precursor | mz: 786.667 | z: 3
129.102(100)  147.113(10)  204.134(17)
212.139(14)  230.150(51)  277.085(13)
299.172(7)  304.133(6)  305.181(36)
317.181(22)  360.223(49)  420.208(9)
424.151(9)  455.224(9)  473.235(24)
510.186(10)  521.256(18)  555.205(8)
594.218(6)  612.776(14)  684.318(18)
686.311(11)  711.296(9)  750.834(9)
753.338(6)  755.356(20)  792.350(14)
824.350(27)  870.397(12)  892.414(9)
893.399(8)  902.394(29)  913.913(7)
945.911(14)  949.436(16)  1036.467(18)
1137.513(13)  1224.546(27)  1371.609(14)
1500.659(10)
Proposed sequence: TKSC[+47.9847]SGVM[+15.9949]EFSTSGHAYTDTGK
Confidence: 90%
Mods: trioxidation on C4 and oxidation on M8 | Molecular formula: C95H148N26O40S2 | Bonds covered: 19 of 21 | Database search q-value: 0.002 | Protein match: Non-selective voltage-gated ion channel VDAC3 (Vdac3, Q5EBQ0) | Residues: 33-54 | Organism: Mus musculus | Measured neutral mass: 2356.979 Da
Fragment ions: 129.102 y1-H2O, 230.150 b2, 305.181 y3, 902.394 y17²⁺, 824.350 y15²⁺, 1224.546 y12, 317.181 b3, 755.356 y7, 1036.467 y10, 521.256 y5, 684.318 y6, 204.134 y2, 949.436 y9, 612.776 y12²⁺, 212.139 b2-H2O, 792.350 y15-CH4SO²⁺, 945.911 y18²⁺, 1371.609 y13, 1137.513 y11, 277.085 int(M[+15.9949]E), 870.397 y17-CH4SO²⁺, 686.311 y13²⁺, 147.113 y1, 1500.659 y14, 420.208 y4, 711.296 b7, 892.414 y8, 750.834 y14²⁺, 424.151 int(M[+15.9949]EF), 555.205 b5, 299.172 b3-H2O, 913.913 y18-CH4SO²⁺, 304.133 int(GVM[+15.9949]), 594.218 b6-H2O

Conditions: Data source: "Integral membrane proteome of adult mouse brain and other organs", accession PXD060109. The sample was obtained from Mus musculus. Conditions of this sample: genotype: wild type; material: skeletal muscle; extract: integral membrane fraction (carbonate-extracted); time: adult. Enzyme used for proteolysis: trypsin.